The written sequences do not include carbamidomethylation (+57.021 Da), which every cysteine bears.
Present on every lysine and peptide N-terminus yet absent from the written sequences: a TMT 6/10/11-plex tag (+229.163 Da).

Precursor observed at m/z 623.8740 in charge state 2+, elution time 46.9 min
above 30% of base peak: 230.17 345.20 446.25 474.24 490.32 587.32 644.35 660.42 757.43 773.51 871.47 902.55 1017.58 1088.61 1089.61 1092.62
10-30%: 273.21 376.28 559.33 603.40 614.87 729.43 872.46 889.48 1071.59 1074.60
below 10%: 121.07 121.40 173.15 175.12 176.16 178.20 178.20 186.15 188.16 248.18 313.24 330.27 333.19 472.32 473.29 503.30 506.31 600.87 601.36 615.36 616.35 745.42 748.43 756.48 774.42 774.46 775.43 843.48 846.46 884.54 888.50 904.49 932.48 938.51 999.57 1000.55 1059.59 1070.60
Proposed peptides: {"DELGLNK": "very strong, 99%"}
Modified residues: only the fixed ones | Elemental formula: C49[13C]8H97N11[15N]2O17 | Calculated mass: 1245.7334 Da | Precursor mass error: +0.0 ppm | Explained intensity: 59% | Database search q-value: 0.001 | Protein: Carbamoyl-phosphate synthase [ammonia], mitochondrial (Cps1, Q8C196) | Residues: 113-119 | Taxon: Mus musculus | Observed mass: 1245.733 Da | Residues the ladder does not order: none
Identified fragments: 230.17 (cleaved tag) | 474.24 (b2) | 660.42 (y4) | 644.35 (b4) | 345.20 (b1) | 757.43 (b5) | 773.51 (y5) | 902.55 (y6) | 587.32 (b3) | 490.32 (y2) | 871.47 (b6) | 446.25 (a2) | 376.28 (y1) | 729.43 (a5) | 603.40 (y3) | 559.33 (a3) | 614.87 (prec-H2O++) | 615.36 (prec-NH3++) | 884.54 (y6-H2O) | 473.29 (y2-NH3) | 843.48 (a6) | 616.35 (a4) | 756.48 (y5-NH3)

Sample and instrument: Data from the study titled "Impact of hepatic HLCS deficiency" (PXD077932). This one is from Mus musculus. Sample conditions: run type: fraction series; material: liver; genotype: Hlcs floxed; time: 24 h fasted; tmt mix: eGFP-injected control and iCre-injected Hlcs liver knockout; fraction: 13. The digestion used trypsin. Instrument = Orbitrap Fusion Lumos; fragmentation = HCD.